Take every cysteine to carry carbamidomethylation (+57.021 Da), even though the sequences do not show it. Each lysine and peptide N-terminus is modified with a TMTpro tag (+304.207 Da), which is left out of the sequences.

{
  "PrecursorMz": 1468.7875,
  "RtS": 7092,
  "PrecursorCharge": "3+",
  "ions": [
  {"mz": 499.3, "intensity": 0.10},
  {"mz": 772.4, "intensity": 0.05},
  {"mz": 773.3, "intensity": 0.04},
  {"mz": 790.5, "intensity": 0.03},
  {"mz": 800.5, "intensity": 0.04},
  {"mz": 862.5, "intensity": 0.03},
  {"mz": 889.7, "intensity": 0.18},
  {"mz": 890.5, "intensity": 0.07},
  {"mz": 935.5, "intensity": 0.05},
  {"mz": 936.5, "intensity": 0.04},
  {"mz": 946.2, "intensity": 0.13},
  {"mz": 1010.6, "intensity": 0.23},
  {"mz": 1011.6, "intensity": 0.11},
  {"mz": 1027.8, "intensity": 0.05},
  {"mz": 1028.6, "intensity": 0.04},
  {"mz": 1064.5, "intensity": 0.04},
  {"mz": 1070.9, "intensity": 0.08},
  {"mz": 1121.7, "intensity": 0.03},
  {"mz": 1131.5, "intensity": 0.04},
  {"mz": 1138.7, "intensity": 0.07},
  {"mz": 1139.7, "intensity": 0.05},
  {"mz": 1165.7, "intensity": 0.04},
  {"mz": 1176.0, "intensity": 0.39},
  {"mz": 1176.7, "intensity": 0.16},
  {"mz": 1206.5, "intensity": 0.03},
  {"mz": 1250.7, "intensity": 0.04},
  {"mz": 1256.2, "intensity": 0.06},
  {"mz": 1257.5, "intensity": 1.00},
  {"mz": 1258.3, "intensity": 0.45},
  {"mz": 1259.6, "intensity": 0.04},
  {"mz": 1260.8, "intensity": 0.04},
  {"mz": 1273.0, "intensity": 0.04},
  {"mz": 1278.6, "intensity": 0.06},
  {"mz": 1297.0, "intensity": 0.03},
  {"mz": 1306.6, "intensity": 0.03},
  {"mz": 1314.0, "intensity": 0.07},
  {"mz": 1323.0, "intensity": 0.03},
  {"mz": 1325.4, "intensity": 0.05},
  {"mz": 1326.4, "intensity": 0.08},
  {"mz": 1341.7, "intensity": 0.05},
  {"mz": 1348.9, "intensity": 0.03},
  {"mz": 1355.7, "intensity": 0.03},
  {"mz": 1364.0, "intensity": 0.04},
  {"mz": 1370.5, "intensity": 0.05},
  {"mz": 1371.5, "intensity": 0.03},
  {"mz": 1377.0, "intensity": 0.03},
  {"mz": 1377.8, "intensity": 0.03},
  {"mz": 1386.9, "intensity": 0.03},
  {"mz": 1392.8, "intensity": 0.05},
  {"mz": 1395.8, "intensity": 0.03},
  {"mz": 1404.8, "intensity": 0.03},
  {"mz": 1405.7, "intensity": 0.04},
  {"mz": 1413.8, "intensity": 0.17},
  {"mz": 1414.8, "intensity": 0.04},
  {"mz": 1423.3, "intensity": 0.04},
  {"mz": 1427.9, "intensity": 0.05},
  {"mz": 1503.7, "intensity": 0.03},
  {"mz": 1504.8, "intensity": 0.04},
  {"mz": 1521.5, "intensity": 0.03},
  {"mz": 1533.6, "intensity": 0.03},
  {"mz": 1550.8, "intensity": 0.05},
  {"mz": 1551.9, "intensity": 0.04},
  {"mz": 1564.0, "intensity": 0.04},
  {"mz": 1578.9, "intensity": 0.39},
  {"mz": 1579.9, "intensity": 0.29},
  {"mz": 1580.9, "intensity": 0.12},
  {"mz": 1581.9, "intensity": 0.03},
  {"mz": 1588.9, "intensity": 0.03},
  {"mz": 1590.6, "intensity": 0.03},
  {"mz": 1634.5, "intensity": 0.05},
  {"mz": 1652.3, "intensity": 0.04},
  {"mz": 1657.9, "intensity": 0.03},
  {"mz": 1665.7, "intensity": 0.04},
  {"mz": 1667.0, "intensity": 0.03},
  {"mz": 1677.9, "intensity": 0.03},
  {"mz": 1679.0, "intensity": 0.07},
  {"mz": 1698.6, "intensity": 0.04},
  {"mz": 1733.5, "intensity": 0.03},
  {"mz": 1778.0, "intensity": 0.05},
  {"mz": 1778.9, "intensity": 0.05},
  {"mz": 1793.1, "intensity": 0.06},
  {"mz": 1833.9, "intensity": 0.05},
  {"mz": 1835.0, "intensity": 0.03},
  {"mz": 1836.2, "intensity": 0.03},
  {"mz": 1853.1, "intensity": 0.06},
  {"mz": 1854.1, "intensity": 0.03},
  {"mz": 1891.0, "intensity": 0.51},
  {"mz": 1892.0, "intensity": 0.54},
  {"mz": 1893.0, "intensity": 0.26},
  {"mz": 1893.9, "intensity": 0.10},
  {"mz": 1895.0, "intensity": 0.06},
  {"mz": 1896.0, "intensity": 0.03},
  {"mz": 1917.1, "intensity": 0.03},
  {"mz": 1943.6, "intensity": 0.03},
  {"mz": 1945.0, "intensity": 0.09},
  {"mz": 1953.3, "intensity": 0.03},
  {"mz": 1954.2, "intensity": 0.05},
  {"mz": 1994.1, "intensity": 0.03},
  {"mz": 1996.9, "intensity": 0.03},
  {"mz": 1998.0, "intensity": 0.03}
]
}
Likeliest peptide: AWQTATTTLNASN[+0.9840]LIYPIFVTDVPDDIQPITSLPGVAR 0.50; alternatively AWQTATTTLNASNLIYPIFVTDVPDDIQPITSLPGVAR at M+1 0.15; alternatively AWQTATTTLN[+0.9840]ASNLIYPIFVTDVPDDIQPITSLPGVAR 0.10
Measured neutral mass: 4403.341 Da
Peak annotations for the leading candidate:
y5+: 499.3
y8+ +TSL: 800.5
y10+ +PI: 1010.6
y11+ +Q: 1138.7
y15+: 1578.9
y16+ +V: 1677.9
y17+ +D: 1793.1
y20++ +FVT: 1070.9
y22++ +PI: 1176.0
y23++ +Y: 1257.5
y26++ +N[+0.9840]LI: 1427.9
b5+: 862.5
b7+ +TT: 1064.5
b8+ +T: 1165.7
b9+ +L: 1278.6
b10+ +N: 1392.8
b12+ +AS: 1550.8
b20++: 1256.2
b23++ +TDV: 1413.8
y11-NH3+: 1121.7
b33-H2O++ or b33-NH3++: 1945.0
y10+ 13C: 1011.6
y11+ 13C: 1139.7
b12+ 13C: 1551.9
y15+ 13C: 1579.9

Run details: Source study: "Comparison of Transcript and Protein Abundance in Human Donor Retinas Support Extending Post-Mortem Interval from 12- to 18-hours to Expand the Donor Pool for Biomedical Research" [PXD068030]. The sample originates from Homo sapiens. Sample conditions: material: retina (macular punch inferior to fovea); mixed in multiplex: post-mortem interval 12 h and 18 h, 7 donors; fraction: high pH fraction 32% acetonitrile. Cleavage enzyme: trypsin. Fragmentation was carried out by CID, with Orbitrap Eclipse as the instrument. Low-resolution MS/MS; allow 0.5 m/z on fragment masses.